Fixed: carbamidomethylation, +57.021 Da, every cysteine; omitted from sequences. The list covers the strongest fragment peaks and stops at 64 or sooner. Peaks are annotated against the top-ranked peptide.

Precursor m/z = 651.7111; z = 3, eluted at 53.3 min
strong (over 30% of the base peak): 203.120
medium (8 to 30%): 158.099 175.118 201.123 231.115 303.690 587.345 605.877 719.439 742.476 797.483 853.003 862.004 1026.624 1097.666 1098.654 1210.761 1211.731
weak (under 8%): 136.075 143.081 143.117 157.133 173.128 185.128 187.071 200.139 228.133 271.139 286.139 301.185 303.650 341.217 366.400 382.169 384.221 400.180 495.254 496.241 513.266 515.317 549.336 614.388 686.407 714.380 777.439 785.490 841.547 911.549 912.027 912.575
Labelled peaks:
301.19	y3 +GPK
515.32	y5 +TL
614.39	y6 +V
742.48	y7 +K
841.55	y8 +V
912.58	y9 +A
1026.62	y10 +N
1097.67	y11 +A
549.34	y11 2+
1210.76	y12 +L
605.88	y12 2+
719.44	y14 2+ +NI
797.48	y16 2+ +GV
862.00	y17 2+ +E
911.55	y18 2+ +V
231.12	b2 +MV
853.00	y17-H2O 2+
203.12	a2
157.13	LA-CO internal
173.13	VT-CO internal
185.13	LA internal
187.07	EG internal
200.14	NI-CO internal
201.12	VT internal
228.13	NI internal
271.14	GVN internal
286.14	VEG internal
341.22	NIL internal
384.22	GVNI internal
400.18	EGVN internal
Ranking:
* MVEGVNILANAVKVTLGPK 99%
PTMs: none; Theoretical neutral mass: 1952.1129 Da; Matched intensity: 74%; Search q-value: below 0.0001; Neutral mass: 1952.111 Da

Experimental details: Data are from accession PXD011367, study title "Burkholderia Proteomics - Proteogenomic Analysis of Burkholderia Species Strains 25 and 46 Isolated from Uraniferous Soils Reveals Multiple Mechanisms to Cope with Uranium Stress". Origin (species): Burkholderia sp. H5.7(2011). Cell pellets lysed in SDS buffer with freeze-thaw and bead beating; SDS-PAGE lanes cut into four sections, in-gel trypsin digestion; nanoLC C18 60 min gradient, Q Exactive HF data-dependent MS/MS; three technical replicates. Conditions of this sample: strain: SRS-46; genome: SAMN08567954; material: cells; treatment: uranyl nitrate; dose: 1000 µM uranium; time: 1 day; medium: 4 M medium with 0.04% yeast extract. Digest: trypsin.